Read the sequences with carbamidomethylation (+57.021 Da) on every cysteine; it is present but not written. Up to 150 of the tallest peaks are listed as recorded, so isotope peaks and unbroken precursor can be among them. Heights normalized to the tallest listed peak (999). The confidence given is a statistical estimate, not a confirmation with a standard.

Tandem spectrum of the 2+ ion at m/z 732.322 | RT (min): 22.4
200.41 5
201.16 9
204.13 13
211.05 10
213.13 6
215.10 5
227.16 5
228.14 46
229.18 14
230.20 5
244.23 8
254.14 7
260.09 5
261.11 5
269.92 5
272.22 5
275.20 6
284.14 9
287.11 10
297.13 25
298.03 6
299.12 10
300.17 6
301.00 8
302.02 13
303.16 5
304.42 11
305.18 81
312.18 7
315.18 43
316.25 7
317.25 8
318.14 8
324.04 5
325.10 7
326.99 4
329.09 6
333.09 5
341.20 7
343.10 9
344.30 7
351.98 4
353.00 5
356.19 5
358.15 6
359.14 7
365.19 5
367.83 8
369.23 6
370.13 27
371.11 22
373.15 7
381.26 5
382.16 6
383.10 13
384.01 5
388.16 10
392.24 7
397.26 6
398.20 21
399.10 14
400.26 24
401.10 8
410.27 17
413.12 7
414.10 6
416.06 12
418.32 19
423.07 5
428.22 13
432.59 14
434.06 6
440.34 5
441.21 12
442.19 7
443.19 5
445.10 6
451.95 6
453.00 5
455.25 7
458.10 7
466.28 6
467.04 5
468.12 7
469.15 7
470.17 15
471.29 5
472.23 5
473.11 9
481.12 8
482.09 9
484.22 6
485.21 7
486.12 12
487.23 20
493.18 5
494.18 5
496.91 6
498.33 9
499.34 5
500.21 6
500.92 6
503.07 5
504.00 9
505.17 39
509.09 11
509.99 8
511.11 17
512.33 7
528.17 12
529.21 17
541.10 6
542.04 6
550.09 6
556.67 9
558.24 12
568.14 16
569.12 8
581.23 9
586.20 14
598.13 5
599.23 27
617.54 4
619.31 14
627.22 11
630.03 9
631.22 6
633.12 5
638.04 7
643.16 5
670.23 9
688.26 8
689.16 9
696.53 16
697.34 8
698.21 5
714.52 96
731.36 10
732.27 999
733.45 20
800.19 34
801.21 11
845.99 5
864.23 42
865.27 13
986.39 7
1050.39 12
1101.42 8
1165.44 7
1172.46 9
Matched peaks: y(3) 305.18 | y(5) 509.09 | y(8) 864.23 | y(10) 1050.39 | y(11) 1165.44 | b(2) 228.14 | b(3) 299.12 | b(2)-NH3 211.05 | b(4)-NH3 397.26 | y(8) iso1 865.27
Candidate peptides:
#1 INADGEPEEGM[Oxidation]ASK | 0.90
PTMs: oxidation on M11 | Molecular formula: C58H94N16O26S | Monoisotopic mass: 1462.6246 Da | Protein match: Oligopeptide-binding protein OppA (oppA, P24141) | Location: 77-90 | Organism: Bacillus subtilis | Observed mass: 1462.629 Da

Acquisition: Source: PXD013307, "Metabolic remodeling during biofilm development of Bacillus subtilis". In terms of species, the sample is from Bacillus subtilis subsp. subtilis NCIB 3610 = ATCC 6051 = DSM 10. Recorded for this sample: strain: NCIB 3610; material: pellicle biofilm cells; time: 32 h. Protease for the digest: trypsin. Fragment ions were generated by HCD. Fragments were measured at unit resolution, so match them within 0.5 m/z.